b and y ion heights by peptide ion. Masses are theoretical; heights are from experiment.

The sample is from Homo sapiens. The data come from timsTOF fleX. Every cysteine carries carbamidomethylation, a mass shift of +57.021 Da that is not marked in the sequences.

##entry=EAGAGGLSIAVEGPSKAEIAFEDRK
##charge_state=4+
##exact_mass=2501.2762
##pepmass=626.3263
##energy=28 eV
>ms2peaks
  873.955 999 (y16²⁺)
  695.870 875 (y12²⁺)
  974.013 614 (y18²⁺)
  694.352 451 (y5)
  788.902 385 (y14²⁺)
  878.473 319 (y7)
  838.436 280 (y15²⁺)
  724.381 264 (y13²⁺)
  443.188 260 (b6)
  418.241 249 (y3)
  1007.516 237 (y8)
  765.389 229 (y6)
  1078.553 225 (y9)
  643.305 218 (b8)
  1087.576 214 (y21²⁺)
  556.273 198 (b7)
  827.426 171 (b10)
  930.497 163 (y17²⁺)
  756.389 136 (b9)
  1206.648 113 (y10)
  547.283 93 (y4)

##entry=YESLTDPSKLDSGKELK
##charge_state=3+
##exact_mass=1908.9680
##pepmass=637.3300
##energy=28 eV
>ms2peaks
  809.438 999 (y15²⁺)
  873.960 552 (y16²⁺)
  601.343 528 (y11²⁺)
  765.922 489 (y14²⁺)
  709.380 401 (y13²⁺)
  293.113 348 (b2)
  380.145 320 (b3)
  889.499 320 (y8)
  509.301 306 (y9²⁺)
  658.856 295 (y12²⁺)
  709.304 274 (b6)
  389.239 250 (y3)
  825.896 229 (b15²⁺)
  260.197 215 (y2)
  761.375 204 (b14²⁺)
  511.245 169 (b9²⁺)
  1104.626 169 (y10)
  661.388 155 (y6)
  1021.484 151 (b9)
  1201.679 148 (y11)
  776.415 127 (y7)
  1017.594 120 (y9)
  493.229 116 (b4)
  594.277 102 (b5)
  697.328 95 (b13²⁺)

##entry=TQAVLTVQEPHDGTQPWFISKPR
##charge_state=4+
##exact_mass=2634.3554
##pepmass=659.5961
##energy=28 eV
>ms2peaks
  803.397 999 (b15²⁺)
  400.267 957 (y3)
  230.114 880 (b2)
  961.979 847 (y16²⁺)
  515.795 703 (y8²⁺)
  897.950 601 (y15²⁺)
  833.428 584 (y14²⁺)
  513.303 550 (b5)
  1062.037 500 (y18²⁺)
  713.419 483 (b7)
  301.151 432 (b3)
  487.299 423 (y4)
  600.383 415 (y5)
  747.451 406 (y6)
  1011.513 356 (y17²⁺)
  660.333 279 (b12²⁺)

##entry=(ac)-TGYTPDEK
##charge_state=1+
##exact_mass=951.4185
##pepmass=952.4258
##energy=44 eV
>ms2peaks
  276.155 999 (y2)
  465.198 817 (b4)
  488.235 678 (y4)
  589.283 669 (y5)
  364.150 573 (b3)
  752.346 330 (y6)
  806.320 243 (b7)
  809.368 226 (y7)

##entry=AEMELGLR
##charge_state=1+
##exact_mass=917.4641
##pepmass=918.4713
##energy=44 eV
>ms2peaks
  587.351 999 (y5)
  718.392 905 (y6)
  744.360 734 (b7)
  458.309 578 (y4)
  574.254 468 (b5)

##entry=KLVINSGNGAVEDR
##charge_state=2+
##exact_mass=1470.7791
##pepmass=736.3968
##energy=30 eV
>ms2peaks
  290.146 999 (y2)
  1018.455 639 (y10)
  1053.605 383 (b11)
  341.255 376 (b3)
  826.478 353 (b8)
  1131.539 315 (y11)
  454.339 158 (b4)
  904.412 143 (y9)

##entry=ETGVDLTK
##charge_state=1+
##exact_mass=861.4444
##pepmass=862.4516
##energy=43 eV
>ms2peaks
  387.187 999 (b4)
  716.346 970 (b7)
  231.098 913 (b2)
  632.361 771 (y6)
  502.214 761 (b5)
  615.298 523 (b6)
  476.271 495 (y4)
  733.409 495 (y7)
  361.245 390 (y3)

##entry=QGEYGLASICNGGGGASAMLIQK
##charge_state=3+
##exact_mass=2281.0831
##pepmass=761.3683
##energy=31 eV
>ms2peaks
  782.385 999 (y16²⁺)
  790.449 946 (y7)
  861.486 946 (y8)
  806.368 900 (b8)
  516.779 884 (y11²⁺)
  602.311 831 (y13²⁺)
  874.445 755 (y18²⁺)
  817.903 739 (y17²⁺)
  488.268 717 (y10²⁺)
  682.326 671 (y14²⁺)
  275.171 557 (y2)
  632.380 549 (y5)
  703.417 534 (y6)
  1079.483 526 (b10)
  719.336 503 (b7)
  918.508 503 (y9)
  648.299 480 (b6)
  1089.572 450 (y12)
  388.255 442 (y3)
  902.956 420 (y19²⁺)
  501.340 397 (y4)
  919.452 389 (b9)
  478.193 366 (b4)
  1250.547 313 (b12)
  975.529 297 (y10)
  315.130 290 (b3)
  1032.551 244 (y11)
  1203.615 206 (y13)
  1364.590 191 (b14)
  1193.526 145 (b11)
  1363.646 92 (y14)
  738.869 84 (y15²⁺)
  1563.762 76 (y16)

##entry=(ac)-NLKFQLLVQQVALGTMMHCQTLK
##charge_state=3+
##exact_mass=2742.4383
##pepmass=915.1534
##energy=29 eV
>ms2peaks
  398.240 999 (b3)
  1173.610 611 (y20²⁺)
  922.963 451 (y16²⁺)
  979.534 264 (b17²⁺)
  786.393 194 (y6)
  979.505 76 (y17²⁺)